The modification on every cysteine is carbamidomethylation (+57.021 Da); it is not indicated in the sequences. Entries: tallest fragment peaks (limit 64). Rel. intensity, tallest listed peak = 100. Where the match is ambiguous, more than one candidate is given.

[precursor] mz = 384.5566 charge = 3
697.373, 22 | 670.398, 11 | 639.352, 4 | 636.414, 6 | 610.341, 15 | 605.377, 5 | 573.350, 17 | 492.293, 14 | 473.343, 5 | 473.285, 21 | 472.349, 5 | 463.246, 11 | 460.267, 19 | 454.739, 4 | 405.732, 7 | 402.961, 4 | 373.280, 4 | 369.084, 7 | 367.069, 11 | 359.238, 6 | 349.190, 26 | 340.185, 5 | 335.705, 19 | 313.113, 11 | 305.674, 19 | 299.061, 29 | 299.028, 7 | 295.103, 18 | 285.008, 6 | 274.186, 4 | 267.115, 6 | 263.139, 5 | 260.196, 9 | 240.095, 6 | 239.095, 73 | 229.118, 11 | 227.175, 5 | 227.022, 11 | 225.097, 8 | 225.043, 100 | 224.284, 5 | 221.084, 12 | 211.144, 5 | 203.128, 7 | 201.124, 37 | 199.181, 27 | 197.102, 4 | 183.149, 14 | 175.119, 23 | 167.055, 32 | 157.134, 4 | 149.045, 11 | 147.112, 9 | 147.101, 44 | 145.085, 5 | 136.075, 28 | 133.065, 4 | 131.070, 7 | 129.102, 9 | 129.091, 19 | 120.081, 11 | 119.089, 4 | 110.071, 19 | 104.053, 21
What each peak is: 175.119 -> y1 +R; 359.238 -> y3 +AL; 473.285 -> y4 +N; 610.341 -> y5 +H; 305.674 -> y5²⁺; 697.373 -> y6 +S; 349.190 -> y6²⁺; 405.732 -> y7²⁺ +L; 463.246 -> y8²⁺ +D; 227.175 -> b2 +LL; 340.185 -> y6-H2O²⁺; 199.181 -> a2; 110.071 -> imm(H)
Putative peptide: LLDLSHNALR
Assignment confidence: 99%
Mods: none; Monoisotopic mass: 1150.6459 Da; Precursor error: +1.8 ppm; Intensity explained: 22%; Taxon: Chlamydomonas reinhardtii; Neutral mass: 1150.648 Da; Order not fixed by the main ion series: A8-L9

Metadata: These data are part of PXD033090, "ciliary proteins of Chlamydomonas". Species: Chlamydomonas reinhardtii. Cilia isolated by pH shock deciliation and sucrose gradient; RIPA lysis, acetone precipitation, reduction/alkylation, trypsin digestion in SDC; nano-LC C18 (EASY-nLC1200) on Q Exactive HF-X, DDA top 20 HCD; label-free quantification. Sample details: strain: 21gr (CC-1690, mt+); genotype: wild type; material: cilia. Proteolysis was carried out with trypsin. Fragmentation was done with HCD.